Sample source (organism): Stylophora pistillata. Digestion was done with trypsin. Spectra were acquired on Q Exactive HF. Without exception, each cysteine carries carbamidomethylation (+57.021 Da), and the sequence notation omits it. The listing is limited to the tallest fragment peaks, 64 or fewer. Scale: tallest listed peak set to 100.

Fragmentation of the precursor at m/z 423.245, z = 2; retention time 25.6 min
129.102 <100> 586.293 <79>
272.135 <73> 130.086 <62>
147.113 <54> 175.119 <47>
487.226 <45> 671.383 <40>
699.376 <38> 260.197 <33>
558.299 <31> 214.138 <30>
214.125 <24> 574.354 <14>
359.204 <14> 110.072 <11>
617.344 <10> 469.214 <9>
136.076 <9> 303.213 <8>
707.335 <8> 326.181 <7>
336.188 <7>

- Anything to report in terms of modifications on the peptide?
  Yes, it is modified: deamidation on N2.

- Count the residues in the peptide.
  7 amino acid residues.

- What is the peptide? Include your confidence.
  RN(deam)QSVLK - high

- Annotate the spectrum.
    147.113 y1
  260.197 y2
  574.354 y5
  272.135 b2
  487.226 b4
  586.293 b5
  699.376 b6
  129.102 y1-18
  130.086 y1-17
  336.188 y6-18^2
  469.214 b4-18
  558.299 a5
  671.383 a6

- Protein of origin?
  Polycystic kidney disease protein 1-like 1 (PKD1L1, A0A2B4SPA5), residues 790 to 796.

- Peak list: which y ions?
  y1, y2 and y5.